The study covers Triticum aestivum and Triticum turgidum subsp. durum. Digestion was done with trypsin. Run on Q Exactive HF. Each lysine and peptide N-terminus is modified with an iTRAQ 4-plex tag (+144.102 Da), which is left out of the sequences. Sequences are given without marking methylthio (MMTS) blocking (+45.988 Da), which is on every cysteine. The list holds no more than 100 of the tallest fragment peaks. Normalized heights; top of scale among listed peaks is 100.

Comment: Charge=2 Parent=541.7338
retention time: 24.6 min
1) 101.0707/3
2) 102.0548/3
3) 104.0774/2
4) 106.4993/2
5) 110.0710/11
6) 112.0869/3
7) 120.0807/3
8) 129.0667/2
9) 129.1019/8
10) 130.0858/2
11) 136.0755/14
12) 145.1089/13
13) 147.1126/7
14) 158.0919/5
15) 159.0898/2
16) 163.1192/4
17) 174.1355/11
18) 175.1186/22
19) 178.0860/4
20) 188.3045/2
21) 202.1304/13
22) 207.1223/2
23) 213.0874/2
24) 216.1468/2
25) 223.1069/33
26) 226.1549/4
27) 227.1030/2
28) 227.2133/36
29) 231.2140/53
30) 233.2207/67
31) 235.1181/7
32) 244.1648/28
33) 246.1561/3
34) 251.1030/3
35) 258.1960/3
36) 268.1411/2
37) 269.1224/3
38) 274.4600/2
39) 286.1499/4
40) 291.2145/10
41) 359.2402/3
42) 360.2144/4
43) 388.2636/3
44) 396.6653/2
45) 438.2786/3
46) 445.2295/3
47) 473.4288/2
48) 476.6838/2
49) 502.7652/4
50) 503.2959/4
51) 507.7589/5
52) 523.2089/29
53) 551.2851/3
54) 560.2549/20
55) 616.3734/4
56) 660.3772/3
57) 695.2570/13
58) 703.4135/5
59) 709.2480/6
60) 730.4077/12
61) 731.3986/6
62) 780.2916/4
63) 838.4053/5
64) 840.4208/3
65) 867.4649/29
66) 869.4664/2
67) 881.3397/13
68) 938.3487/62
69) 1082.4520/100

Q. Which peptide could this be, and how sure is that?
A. GWGDCAQR
Match probability: 0.99

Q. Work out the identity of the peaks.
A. {"101.07": "imm. Q", "112.09": "imm. R-17", "145.11": "whole tag", "158.09": "y1-17", "159.09": "imm. W", "174.14": "a1", "175.12": "y1", "202.13": "b1", "286.15": "y2-17", "360.21": "a2", "445.23": "b3", "523.21": "y4", "560.25": "b4", "695.26": "y6", "709.25": "b5", "780.29": "b6", "881.34": "y7", "1082.45": "parent"}

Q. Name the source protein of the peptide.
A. Sucrose synthase (TRITD_2Av1G053920, A0A9R1R4J2, Triticum turgidum), residues 281 to 288 (other genes whose proteins hold it: 5).

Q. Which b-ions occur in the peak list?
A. b1, b3, b4, b5 and b6.